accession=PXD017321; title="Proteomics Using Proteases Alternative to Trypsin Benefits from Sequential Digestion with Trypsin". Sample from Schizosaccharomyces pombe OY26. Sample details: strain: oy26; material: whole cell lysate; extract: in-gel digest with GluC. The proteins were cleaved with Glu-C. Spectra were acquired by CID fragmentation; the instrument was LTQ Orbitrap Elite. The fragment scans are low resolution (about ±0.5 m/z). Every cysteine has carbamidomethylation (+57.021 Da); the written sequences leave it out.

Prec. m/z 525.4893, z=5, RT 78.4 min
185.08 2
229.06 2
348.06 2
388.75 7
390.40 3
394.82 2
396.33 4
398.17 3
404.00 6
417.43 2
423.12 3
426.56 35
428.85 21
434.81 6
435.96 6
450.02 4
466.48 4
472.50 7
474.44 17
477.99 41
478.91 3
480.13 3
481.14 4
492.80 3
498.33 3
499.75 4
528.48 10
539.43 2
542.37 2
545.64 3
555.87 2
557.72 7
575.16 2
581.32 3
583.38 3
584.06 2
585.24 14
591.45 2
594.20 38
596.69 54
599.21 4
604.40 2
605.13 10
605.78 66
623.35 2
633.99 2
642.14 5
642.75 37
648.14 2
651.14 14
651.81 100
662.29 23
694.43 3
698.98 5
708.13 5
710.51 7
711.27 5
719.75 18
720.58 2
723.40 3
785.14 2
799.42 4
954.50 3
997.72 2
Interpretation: VIKKSLNDLPTIDMTPYAEKPIH, probability 0.90
Modified residues: none
Calculated mass: 2622.4091 Da
Precursor error: +0.4 ppm
Intensity explained: 48%
Bond coverage: 6 of 22
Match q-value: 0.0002
Protein match: Ornithine aminotransferase car2 (car2, Q9P7L5)
Species: Schizosaccharomyces pombe
Precursor neutral mass: 2622.410 Da
Fragment ions:
- b13-NH3³⁺ or b13-H2O³⁺, 474.44
- y8²⁺, 477.99
- y9²⁺ or a5, 528.48
- y10²⁺, 594.20
- b11²⁺, 605.78
- y5, 623.35
- y11²⁺, 651.81
- b12²⁺, 662.29
- y6, 694.43
- b13²⁺, 719.75
- y8, 954.50